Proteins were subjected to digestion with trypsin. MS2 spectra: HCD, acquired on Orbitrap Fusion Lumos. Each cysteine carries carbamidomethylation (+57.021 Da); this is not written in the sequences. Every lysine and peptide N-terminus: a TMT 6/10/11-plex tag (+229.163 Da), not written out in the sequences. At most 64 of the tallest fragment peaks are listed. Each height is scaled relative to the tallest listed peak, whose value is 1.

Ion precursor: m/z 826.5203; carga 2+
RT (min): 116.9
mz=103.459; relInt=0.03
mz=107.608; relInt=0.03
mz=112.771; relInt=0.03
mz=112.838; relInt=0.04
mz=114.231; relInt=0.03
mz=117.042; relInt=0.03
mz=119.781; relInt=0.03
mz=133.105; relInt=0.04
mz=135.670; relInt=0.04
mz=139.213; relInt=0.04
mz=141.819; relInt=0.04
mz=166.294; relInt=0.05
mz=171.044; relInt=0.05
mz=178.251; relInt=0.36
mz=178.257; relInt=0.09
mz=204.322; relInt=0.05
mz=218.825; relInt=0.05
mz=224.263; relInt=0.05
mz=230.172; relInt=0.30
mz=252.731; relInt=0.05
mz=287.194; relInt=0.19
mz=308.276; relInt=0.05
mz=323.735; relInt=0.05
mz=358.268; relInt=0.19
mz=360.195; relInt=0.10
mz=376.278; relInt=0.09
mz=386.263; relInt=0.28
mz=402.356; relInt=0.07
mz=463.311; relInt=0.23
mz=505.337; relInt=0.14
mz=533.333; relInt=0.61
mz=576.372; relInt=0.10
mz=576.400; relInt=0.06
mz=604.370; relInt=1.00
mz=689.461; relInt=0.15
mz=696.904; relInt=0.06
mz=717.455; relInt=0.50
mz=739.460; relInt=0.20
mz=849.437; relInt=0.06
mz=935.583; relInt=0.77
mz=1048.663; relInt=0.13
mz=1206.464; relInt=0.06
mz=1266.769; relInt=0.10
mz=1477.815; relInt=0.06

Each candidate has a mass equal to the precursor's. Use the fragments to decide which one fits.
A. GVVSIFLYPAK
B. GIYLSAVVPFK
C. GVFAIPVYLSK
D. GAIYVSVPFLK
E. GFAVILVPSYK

(C)

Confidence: very high
Assignments:
- y1+, 376.278
- y2+, 463.311
- y3+, 576.400
- y4+, 739.460
- y6+, 935.583
- y7+, 1048.663
- y9+, 1266.769
- b1+, 287.194
- b2+, 386.263
- b3+, 533.333
- b4+, 604.370
- b5+, 717.455
- a2+, 358.268
- a3+, 505.337
- a4+, 576.372
- a5+, 689.461
- internal PVY, 360.195
- cleaved tag, 230.172